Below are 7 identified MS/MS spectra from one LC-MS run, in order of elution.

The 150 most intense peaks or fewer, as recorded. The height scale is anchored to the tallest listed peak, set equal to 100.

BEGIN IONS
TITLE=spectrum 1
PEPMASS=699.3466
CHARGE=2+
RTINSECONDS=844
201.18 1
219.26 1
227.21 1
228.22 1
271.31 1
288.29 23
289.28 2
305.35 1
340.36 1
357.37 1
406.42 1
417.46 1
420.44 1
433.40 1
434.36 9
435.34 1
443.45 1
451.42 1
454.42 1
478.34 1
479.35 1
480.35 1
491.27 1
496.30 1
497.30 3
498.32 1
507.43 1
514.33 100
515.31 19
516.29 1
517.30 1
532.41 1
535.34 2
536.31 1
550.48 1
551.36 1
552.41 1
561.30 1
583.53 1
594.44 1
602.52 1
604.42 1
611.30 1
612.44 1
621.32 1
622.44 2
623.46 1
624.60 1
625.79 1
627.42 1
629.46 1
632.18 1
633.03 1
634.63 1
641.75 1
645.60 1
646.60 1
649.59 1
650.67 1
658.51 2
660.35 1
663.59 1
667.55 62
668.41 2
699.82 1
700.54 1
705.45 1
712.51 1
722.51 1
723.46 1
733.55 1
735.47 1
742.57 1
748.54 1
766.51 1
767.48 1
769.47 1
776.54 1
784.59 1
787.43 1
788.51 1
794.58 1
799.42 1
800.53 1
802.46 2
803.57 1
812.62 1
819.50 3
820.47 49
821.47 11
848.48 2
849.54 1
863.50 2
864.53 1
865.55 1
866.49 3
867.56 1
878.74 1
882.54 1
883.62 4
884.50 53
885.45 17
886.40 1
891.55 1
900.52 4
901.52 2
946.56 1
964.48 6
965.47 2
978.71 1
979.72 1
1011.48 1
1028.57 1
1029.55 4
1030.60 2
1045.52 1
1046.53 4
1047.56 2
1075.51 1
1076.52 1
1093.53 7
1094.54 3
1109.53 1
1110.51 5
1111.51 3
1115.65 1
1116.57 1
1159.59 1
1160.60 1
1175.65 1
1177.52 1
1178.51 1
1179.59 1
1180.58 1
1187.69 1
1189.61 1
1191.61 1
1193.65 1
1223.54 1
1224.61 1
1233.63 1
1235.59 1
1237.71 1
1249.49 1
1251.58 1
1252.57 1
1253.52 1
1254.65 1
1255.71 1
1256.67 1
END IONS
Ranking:
* (+304.21)-ETSM(+15.99)DPELR | 0.99
Modifications: an iTRAQ 8-plex tag on the N-terminus and oxidation on M4
Elemental formula: C50[13C]7H96N15[15N]O22S
Matched intensity: 53%
Ion assignments:
288.29  y2
514.33  y4
964.48  y8
434.36  b1
884.50  b5
1110.51  b7
497.30  y4-NH3
866.49  b5-H2O
1093.53  b7-NH3
435.34  b1+i
498.32  y4-NH3+i
515.31  y4+i
867.56  b5-H2O+i
885.45  b5+i
965.47  y8+i
1094.54  b7-NH3+i
1111.51  b7+i

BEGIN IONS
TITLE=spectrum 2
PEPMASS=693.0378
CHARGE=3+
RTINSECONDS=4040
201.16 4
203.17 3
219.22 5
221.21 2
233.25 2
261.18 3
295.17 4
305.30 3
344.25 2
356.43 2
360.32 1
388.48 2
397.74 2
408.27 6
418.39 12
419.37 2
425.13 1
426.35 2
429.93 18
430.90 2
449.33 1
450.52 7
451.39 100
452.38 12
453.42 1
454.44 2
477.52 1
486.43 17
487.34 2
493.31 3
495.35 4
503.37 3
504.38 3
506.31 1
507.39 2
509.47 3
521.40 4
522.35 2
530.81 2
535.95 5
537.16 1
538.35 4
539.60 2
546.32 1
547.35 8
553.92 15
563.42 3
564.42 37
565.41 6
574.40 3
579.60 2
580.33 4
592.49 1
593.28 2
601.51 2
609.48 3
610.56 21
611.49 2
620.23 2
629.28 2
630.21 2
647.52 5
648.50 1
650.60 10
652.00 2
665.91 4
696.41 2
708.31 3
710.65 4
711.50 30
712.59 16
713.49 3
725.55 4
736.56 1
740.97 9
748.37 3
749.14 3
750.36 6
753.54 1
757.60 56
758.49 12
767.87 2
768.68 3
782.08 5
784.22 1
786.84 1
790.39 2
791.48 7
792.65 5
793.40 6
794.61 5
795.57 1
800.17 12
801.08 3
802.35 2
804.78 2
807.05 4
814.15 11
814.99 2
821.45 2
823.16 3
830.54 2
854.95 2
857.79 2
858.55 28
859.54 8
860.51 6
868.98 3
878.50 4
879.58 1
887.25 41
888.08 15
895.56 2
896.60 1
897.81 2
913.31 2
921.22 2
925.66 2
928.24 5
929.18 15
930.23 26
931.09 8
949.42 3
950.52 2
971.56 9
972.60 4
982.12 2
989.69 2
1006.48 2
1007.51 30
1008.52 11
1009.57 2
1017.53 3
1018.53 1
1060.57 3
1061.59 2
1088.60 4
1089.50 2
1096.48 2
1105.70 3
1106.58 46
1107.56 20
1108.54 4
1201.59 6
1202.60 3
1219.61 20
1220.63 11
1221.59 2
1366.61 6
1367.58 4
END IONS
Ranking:
* (+304.21)-IEEDSEVLM(+15.99)M(+15.99)IK(+304.21) | 0.99
Modifications: an iTRAQ 8-plex tag on the N-terminus, oxidation on M9, oxidation on M10 and an iTRAQ 8-plex tag on K12
Elemental formula: C75[13C]14H153N19[15N]2O30S2
Matched intensity: 56%
Ion assignments:
451.39  y1
564.42  y2
711.50  y3
858.55  y4
429.93  y4(2+)
971.56  y5
486.43  y5(2+)
535.95  y6(2+)
418.39  b1
547.35  b2
791.48  b4
878.50  b5
1007.51  b6
1106.58  b7
553.92  b7(2+)
1219.61  b8
610.56  b8(2+)
757.60  b10(2+)
814.15  b11(2+)
1088.60  b7-H2O
419.37  b1+i
452.38  y1+i
565.41  y2+i
712.59  y3+i
859.54  y4+i
879.58  b5+i
972.60  y5+i
1008.52  b6+i
1089.50  b7-H2O+i
1107.56  b7+i
1220.63  b8+i

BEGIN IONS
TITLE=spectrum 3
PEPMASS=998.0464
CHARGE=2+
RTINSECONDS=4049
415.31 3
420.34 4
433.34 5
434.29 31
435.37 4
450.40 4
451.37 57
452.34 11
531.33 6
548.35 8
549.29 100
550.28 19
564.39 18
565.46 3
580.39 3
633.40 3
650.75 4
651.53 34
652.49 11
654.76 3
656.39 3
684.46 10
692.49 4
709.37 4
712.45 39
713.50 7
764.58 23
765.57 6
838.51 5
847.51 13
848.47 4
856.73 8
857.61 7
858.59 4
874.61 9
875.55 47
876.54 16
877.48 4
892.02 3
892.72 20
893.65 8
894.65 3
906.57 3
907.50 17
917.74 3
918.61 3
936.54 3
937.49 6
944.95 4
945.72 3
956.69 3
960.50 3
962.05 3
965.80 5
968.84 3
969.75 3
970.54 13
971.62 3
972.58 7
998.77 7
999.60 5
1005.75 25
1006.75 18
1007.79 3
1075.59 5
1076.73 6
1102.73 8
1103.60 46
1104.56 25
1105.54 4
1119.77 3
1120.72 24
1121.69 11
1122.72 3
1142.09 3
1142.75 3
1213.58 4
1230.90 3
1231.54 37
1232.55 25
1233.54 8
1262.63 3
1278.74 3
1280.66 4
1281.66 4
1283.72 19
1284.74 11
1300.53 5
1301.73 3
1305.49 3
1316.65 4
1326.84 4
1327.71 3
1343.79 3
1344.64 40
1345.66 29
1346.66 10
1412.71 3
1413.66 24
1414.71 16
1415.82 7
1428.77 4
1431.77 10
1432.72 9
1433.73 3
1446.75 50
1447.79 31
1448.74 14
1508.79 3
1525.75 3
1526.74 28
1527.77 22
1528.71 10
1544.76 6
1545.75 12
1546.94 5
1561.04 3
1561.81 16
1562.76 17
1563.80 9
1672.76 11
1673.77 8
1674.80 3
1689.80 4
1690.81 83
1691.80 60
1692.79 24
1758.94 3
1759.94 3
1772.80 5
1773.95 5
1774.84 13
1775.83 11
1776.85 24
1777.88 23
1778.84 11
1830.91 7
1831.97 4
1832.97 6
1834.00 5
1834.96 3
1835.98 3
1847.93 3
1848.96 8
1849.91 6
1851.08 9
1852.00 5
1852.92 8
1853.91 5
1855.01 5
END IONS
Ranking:
* (+304.21)-EDYYDIQLSIK(+304.21) | 0.99
Modifications: an iTRAQ 8-plex tag on the N-terminus and an iTRAQ 8-plex tag on K11
Elemental formula: C77[13C]14H143N19[15N]2O28
Matched intensity: 58%
Ion assignments:
451.37  y1
564.39  y2
651.53  y3
764.58  y4
892.72  y5
1005.75  y6
1120.72  y7
1283.72  y8
1446.75  y9
1561.81  y10
434.29  b1
549.29  b2
712.45  b3
875.55  b4
1103.60  b6
1231.54  b7
1344.64  b8
1431.77  b9
433.34  y1-H2O
874.61  y5-H2O
1102.73  y7-H2O
1428.77  y9-H2O
531.33  b2-H2O
1213.58  b7-H2O
1413.66  b9-H2O
1526.74  b10-H2O
684.46  a3
847.51  a4
1075.59  a6
435.37  b1+i
452.34  y1+i
550.28  b2+i
565.46  y2+i
652.49  y3+i
713.50  b3+i
765.57  y4+i
876.54  b4+i
893.65  y5+i
1006.75  y6+i
1104.56  b6+i
1121.69  y7+i
1232.55  b7+i
1284.74  y8+i
1345.66  b8+i
1432.72  b9+i
1447.79  y9+i
1562.76  y10+i

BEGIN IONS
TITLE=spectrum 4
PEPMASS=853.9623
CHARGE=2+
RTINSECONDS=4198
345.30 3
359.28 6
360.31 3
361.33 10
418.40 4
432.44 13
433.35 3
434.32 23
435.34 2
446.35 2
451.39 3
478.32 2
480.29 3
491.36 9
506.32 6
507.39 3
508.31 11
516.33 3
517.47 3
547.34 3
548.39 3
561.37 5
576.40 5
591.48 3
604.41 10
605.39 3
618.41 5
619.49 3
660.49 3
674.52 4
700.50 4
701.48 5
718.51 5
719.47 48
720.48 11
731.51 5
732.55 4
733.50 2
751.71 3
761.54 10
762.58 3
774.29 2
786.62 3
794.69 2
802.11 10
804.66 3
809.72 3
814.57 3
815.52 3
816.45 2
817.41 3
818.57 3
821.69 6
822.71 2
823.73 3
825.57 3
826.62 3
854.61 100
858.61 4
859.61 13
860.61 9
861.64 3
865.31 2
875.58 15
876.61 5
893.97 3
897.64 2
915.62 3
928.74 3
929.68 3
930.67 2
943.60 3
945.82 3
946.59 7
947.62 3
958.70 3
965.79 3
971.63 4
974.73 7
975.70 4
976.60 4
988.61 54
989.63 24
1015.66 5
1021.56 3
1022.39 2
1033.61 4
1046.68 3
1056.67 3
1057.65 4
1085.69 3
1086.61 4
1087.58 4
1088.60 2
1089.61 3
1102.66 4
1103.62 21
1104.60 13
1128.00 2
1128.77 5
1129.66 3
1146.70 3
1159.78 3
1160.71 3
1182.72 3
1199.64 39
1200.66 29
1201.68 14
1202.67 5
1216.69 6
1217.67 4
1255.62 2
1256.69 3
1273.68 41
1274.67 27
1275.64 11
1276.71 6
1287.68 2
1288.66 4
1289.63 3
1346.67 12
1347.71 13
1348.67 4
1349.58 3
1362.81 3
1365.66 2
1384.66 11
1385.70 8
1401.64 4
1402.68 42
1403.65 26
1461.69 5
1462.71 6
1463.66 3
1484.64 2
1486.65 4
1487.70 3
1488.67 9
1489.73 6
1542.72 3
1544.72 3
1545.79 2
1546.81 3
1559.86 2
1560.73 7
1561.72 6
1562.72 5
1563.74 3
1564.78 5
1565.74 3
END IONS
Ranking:
* (+304.21)-EGLDINSLESLGR | 0.99
Modifications: an iTRAQ 8-plex tag on the N-terminus
Elemental formula: C65[13C]7H123N20[15N]O26
Matched intensity: 43%
Ion assignments:
345.30  y3
432.44  y4
561.37  y5
674.52  y6
761.54  y7
875.58  y8
988.61  y9
1103.62  y10
1216.69  y11
1273.68  y12
434.32  b1
491.36  b2
604.41  b3
719.47  b4
946.59  b6
1033.61  b7
1146.70  b8
1362.81  b10
1085.69  y10-H2O
1086.61  y10-NH3
1199.64  y11-NH3
1256.69  y12-NH3
701.48  b4-H2O
814.57  b5-H2O
1015.66  b7-H2O
1128.77  b8-H2O
576.40  a3
433.35  y4+i
435.34  b1+i
605.39  b3+i
720.48  b4+i
762.58  y7+i
876.61  y8+i
947.62  b6+i
989.63  y9+i
1104.60  y10+i
1200.66  y11-NH3+i
1217.67  y11+i
1274.67  y12+i

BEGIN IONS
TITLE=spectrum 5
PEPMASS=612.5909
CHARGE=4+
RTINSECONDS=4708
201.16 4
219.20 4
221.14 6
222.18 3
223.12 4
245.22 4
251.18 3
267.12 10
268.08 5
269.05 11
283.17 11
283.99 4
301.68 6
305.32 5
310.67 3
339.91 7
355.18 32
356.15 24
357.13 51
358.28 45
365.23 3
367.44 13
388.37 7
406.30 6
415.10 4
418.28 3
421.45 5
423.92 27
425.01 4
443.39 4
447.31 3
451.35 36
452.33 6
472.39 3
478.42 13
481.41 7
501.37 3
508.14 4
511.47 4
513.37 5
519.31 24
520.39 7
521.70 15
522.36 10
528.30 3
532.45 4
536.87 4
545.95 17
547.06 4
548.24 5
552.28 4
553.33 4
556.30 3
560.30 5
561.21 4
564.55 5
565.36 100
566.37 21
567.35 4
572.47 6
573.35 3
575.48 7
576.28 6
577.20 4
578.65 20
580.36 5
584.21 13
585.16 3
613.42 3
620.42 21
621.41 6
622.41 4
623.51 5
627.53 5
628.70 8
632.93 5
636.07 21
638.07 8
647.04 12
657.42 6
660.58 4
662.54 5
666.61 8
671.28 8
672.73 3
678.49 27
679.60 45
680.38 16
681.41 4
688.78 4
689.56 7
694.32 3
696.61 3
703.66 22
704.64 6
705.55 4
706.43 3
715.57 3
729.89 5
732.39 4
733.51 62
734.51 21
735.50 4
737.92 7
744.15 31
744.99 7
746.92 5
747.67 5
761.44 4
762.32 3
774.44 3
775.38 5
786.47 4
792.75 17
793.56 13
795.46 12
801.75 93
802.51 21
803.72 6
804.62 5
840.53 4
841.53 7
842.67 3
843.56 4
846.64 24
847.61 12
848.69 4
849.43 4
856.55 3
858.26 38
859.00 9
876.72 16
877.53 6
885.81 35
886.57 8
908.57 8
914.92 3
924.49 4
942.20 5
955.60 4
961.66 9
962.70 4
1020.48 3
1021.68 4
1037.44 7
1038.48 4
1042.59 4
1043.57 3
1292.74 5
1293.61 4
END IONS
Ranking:
* (+304.21)-TITLLDESDISNYLNK(+304.21) | 0.99
Modifications: an iTRAQ 8-plex tag on the N-terminus and an iTRAQ 8-plex tag on K16
Elemental formula: C94[13C]14H179N25[15N]2O36
Matched intensity: 53%
Ion assignments:
451.35  y1
565.36  y2
283.17  y2(2+)
678.49  y3
841.53  y4
955.60  y5
478.42  y5(2+)
1042.59  y6
578.65  y7(2+)
636.07  y8(2+)
679.60  y9(2+)
744.15  y10(2+)
801.75  y11(2+)
858.26  y12(2+)
406.30  b1
519.31  b2
620.42  b3
733.51  b4
367.44  b4(2+)
846.64  b5
423.92  b5(2+)
961.66  b6
545.95  b7(2+)
1292.74  b9
647.04  b9(2+)
703.66  b10(2+)
885.81  b13(2+)
501.37  b2-H2O
638.07  b9-H2O(2+)
876.72  b13-H2O(2+)
452.33  y1+i
520.39  b2+i
566.37  y2+i
621.41  b3+i
734.51  b4+i
842.67  y4+i
847.61  b5+i
962.70  b6+i
1043.57  y6+i
1293.61  b9+i

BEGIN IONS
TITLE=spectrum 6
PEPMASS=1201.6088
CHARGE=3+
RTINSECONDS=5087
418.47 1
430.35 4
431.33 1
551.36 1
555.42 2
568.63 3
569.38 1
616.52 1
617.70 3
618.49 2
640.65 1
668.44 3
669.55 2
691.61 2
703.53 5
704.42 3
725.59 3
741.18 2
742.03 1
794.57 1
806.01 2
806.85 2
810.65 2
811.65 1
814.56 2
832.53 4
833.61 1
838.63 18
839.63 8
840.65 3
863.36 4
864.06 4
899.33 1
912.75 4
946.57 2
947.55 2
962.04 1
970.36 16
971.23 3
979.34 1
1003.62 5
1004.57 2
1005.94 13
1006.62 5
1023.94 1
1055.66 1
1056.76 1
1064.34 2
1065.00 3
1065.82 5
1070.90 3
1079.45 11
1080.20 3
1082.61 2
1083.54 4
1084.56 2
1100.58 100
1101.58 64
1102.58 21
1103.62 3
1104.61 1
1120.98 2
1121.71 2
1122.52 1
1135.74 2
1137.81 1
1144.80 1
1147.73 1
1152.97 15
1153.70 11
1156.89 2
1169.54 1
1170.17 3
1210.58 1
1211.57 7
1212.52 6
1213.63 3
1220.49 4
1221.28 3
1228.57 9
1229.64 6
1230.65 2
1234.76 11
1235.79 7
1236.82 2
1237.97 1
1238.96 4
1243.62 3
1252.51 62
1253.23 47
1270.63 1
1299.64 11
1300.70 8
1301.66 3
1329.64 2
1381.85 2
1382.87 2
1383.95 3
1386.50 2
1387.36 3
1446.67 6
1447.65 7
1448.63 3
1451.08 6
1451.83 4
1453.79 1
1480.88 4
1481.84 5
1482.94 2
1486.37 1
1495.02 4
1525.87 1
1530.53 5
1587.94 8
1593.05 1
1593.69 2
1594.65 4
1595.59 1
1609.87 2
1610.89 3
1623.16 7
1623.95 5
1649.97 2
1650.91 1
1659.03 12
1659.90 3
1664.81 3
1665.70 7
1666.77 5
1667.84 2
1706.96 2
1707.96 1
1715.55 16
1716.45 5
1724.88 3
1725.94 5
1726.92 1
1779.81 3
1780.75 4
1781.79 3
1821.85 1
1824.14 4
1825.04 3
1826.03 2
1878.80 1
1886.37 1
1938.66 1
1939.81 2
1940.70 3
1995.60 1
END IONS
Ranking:
* (+304.21)-LHLGIPEAVFVEDVDAFM(+15.99)AQPGNESADAALR | 0.99
Modifications: an iTRAQ 8-plex tag on the N-terminus and oxidation on M18
Elemental formula: C152[13C]7H248N41[15N]O51S
Matched intensity: 54%
Ion assignments:
430.35  y4
703.53  y7
832.53  y8
946.57  y9
1003.62  y10
1100.58  y11
1228.57  y12
1299.64  y13
1446.67  y14
1593.69  y15
1664.81  y16
1779.81  y17
555.42  b2
668.44  b3
725.59  b4
838.63  b5
1135.74  b8
1381.85  b10
1480.88  b11
1609.87  b12
1724.88  b13
1824.14  b14
970.36  b15(2+)
1005.94  b16(2+)
1079.45  b17(2+)
1152.97  b18(2+)
1252.51  b20(2+)
1082.61  y11-H2O
1083.54  y11-NH3
1211.57  y12-NH3
1234.76  b9 or y23(2+)
431.33  y4+i
704.42  y7+i
833.61  y8+i
839.63  b5+i
947.55  y9+i
1004.57  y10+i
1084.56  y11-NH3+i
1101.58  y11+i
1212.52  y12-NH3+i
1229.64  y12+i
1382.87  b10+i
1610.89  b12+i
1825.04  b14+i

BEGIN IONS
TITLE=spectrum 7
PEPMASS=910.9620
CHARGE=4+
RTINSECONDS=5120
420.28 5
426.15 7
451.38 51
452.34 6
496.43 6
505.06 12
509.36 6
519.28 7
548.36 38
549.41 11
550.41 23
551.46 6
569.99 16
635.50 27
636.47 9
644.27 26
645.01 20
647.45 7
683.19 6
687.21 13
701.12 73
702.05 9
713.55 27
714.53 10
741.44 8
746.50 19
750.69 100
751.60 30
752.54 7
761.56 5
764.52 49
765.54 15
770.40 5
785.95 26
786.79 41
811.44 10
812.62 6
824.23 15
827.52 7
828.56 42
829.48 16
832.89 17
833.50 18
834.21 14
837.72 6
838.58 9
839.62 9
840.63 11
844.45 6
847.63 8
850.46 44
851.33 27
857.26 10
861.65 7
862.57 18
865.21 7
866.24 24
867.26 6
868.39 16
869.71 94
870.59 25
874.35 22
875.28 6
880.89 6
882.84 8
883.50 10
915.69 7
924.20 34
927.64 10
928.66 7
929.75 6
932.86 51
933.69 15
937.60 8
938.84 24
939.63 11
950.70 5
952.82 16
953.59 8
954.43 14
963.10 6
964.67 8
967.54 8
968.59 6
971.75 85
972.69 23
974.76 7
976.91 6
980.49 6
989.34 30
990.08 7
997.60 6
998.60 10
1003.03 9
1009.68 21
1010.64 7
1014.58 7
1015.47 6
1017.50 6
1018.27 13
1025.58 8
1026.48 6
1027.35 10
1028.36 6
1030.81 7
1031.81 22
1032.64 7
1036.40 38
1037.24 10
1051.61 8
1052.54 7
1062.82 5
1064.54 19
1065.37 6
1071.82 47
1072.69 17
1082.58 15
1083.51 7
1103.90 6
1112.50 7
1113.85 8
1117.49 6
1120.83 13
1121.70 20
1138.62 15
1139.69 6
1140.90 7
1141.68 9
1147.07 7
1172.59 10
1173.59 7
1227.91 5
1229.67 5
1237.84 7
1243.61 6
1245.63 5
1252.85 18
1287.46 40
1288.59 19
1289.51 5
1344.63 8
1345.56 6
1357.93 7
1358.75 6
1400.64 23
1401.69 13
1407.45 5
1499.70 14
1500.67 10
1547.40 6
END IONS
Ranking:
* (+304.21)-DVQNTFYDIVAEFGPM(+15.99)EHTQAVDYVK(+304.21) | 0.90
Modifications: an iTRAQ 8-plex tag on the N-terminus, oxidation on M16 and an iTRAQ 8-plex tag on K26
Elemental formula: C150[13C]14H246N38[15N]2O51S
Matched intensity: 40%
Ion assignments:
451.38  y1
550.41  y2
713.55  y3
828.56  y4
927.64  y5
998.60  y6
869.71  y12(2+)
971.75  y14(2+)
1036.40  y15(2+)
1071.82  y16(2+)
420.28  b1
519.28  b2
647.45  b3
761.56  b4
862.57  b5
1009.68  b6
1172.59  b7
1287.46  b8
1400.64  b9
701.12  b9(2+)
1499.70  b10
750.69  b10(2+)
924.20  b13(2+)
952.82  b14(2+)
1357.93  b21(2+)
1407.45  b22(2+)
844.45  b5-H2O
452.34  y1+i
551.46  y2+i
714.53  y3+i
829.48  y4+i
928.66  y5+i
1010.64  b6+i
1173.59  b7+i
1288.59  b8+i
1401.69  b9+i
1500.67  b10+i

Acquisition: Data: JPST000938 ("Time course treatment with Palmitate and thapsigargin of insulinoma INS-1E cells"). The sample derives from Rattus rattus. Cleavage enzyme: trypsin. Instrument and fragmentation method: LTQ Orbitrap Velos, CID. The fragment scans are low resolution (about ±0.5 m/z).